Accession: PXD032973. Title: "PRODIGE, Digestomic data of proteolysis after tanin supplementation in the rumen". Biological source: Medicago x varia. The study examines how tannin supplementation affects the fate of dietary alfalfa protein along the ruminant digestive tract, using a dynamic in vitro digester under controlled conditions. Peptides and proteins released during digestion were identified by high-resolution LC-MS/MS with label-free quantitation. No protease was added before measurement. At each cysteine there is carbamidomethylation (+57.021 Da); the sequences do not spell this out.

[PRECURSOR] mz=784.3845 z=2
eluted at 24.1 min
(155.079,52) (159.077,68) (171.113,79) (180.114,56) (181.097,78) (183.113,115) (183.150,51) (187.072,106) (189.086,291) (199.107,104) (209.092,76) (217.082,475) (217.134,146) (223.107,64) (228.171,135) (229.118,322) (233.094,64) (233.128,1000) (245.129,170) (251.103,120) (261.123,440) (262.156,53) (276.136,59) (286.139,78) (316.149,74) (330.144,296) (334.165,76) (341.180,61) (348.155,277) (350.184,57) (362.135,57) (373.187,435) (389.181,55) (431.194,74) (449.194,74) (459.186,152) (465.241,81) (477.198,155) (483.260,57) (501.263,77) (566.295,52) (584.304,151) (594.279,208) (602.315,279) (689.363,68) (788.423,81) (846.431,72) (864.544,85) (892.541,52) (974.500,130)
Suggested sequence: ADVKSTPFQPYSEV [high, 99%]
Formula: C71H106N16O24 | Matched intensity: 41% | Backbone bonds with an ion: 8 of 13 | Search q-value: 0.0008 | Precursor neutral mass: 1566.754 Da
Fragment ions: int PFQ at 373.187 | y2-H2O+ at 229.118 | int PYS-H2O at 330.144 | b6+ at 602.315 | int PYS at 348.155 | y5+ at 594.279 | int PYSE at 477.198 | b6-H2O+ at 584.304 | b9+ at 974.500 | b2+ at 187.072 | b3+ at 286.139 | b5+ at 501.263 | y3+ at 334.165 | y3-H2O+ at 316.149 | b8+ at 846.431 | a2+ at 159.077 | b7-H2O++ at 341.180 | b5-H2O+ at 483.260 | b7++ at 350.184 | int QPY at 389.181